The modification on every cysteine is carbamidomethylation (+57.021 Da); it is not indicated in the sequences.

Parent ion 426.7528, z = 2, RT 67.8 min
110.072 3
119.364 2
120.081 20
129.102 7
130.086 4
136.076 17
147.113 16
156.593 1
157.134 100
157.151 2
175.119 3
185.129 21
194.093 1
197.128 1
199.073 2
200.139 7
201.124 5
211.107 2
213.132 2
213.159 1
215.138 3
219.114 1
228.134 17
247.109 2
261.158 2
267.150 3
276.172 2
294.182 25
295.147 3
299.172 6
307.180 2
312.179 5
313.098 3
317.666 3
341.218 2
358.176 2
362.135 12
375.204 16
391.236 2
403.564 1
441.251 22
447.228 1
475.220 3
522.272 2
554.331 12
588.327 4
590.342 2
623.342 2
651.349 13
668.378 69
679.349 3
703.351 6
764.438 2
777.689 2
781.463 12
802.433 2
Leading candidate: ALNLFFK
Posterior probability: 99%
Mods: none
Bonds covered: 6 of 6
Protein match: Coatomer subunit alpha (Copa, Q8CIE6)
Residues: 1108-1114
Species: Mus musculus
Neutral mass: 851.491 Da
Ions assigned:
- imm(F), 120.081
- y1-H2O, 129.102
- y1-NH3, 130.086
- y1, 147.113
- a2, 157.134
- b2, 185.129
- LN-CO internal, 200.139
- LN internal, 228.134
- LF internal, 261.158
- FF-CO internal, 267.150
- y2-H2O, 276.172
- y2, 294.182
- FF internal, 295.147
- b3, 299.172
- LNL internal, 341.218
- NLF internal, 375.204
- y6^2, 391.236
- y3, 441.251
- NLFF internal, 522.272
- y4, 554.331
- y5-NH3, 651.349
- y5, 668.378
- y6-NH3, 764.438
- y6, 781.463

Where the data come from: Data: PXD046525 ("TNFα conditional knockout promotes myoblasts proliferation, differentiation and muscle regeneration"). The sample was taken from Mus musculus. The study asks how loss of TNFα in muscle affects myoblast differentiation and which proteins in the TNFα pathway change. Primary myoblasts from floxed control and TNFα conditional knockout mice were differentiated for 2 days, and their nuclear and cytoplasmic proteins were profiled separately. Recorded for this sample: material: primary myoblasts; genotype: floxed control (Tnf flox); time: 2 days differentiation; extract: cytoplasmic protein fraction. Protease for the digest: trypsin. Data were collected with HCD fragmentation on Orbitrap Exploris 480.